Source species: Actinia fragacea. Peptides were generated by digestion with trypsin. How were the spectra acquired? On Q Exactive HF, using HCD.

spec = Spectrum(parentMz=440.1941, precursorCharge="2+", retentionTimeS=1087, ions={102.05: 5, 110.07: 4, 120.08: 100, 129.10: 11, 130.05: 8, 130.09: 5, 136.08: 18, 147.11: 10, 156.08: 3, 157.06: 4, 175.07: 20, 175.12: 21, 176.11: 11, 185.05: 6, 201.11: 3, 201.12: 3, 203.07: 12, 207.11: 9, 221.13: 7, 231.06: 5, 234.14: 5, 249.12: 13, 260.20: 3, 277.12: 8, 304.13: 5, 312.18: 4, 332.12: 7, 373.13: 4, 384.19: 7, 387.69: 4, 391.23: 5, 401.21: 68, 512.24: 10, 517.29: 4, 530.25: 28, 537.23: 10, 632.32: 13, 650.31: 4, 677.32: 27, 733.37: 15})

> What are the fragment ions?
y1: 175.12
y3: 401.21
y4: 530.25
y5: 677.32
b2: 203.07
y3-NH3: 384.19
y4-H2O: 512.24
b2-H2O: 185.05
b3-H2O: 332.12
a2: 175.07
FE-CO internal: 249.12
FE internal: 277.12
E immonium: 102.05
F immonium: 120.08

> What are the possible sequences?
DSFEPER
Confidence in the match: 98%

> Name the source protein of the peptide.
Uncharacterized protein LOC116296142 (LOC116296142, A0A6P8I5C9, Actinia tenebrosa), residues 31 to 37.

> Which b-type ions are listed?
b2.

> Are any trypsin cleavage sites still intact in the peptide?
It has none.